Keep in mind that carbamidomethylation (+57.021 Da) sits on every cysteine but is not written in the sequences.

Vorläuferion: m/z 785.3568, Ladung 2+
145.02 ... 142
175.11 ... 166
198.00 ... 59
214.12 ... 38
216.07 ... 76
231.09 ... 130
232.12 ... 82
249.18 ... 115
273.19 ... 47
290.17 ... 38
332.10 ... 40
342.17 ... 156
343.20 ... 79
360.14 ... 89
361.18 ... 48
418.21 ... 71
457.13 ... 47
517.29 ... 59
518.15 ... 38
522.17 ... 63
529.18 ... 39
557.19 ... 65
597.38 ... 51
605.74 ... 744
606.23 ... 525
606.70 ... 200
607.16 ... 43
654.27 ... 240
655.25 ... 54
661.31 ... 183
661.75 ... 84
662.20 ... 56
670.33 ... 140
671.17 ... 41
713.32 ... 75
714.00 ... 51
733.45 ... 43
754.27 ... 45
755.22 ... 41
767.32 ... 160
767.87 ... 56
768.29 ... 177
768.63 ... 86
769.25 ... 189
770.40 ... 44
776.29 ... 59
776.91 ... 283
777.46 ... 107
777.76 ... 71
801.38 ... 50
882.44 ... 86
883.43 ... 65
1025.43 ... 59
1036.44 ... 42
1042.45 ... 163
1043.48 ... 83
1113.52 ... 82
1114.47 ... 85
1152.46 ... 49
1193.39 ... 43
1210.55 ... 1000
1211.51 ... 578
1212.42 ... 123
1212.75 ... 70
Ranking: {"SGSQPACLDHVQDR": "99%"}
Modified residues: only the fixed ones
Precursor mass error: -0.7 ppm
Explained intensity: 56%
From protein: Breast cancer anti-estrogen resistance protein 3 homolog (Bcar3, Q9QZK2)
Location: 310-323
Observed mass: 1568.699 Da
Fragment ions:
y_1: 175.11
y_2: 290.17
y_3: 418.21
y_4: 517.29
y_5: 654.27
y_6: 769.25
y_7: 882.44
y_8: 1042.45
y_9: 1113.52
y_9^2: 557.19
y_10: 1210.55
y_10^2: 605.74
y_12^2: 713.32
b_2: 145.02
b_3: 232.12
b_4: 360.14
b_5: 457.13
b_8: 801.38
b_11: 1152.46
y_2-NH3: 273.19
b_3-H2O: 214.12
b_4-H2O: 342.17
b_10-NH3: 1036.44
a_4: 332.10
precursor-H2O^2: 776.29
y_5+i: 655.25
y_6+i: 770.40
y_8+i: 1043.48
y_10+i: 1211.51

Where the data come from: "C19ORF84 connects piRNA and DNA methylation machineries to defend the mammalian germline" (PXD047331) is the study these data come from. The sample was obtained from Mus musculus. The protein sample was treated with trypsin for digestion. Mass spectrometer: Orbitrap Fusion Lumos. Fragmentation method: HCD. The fragment scans are low resolution (about ±0.5 m/z).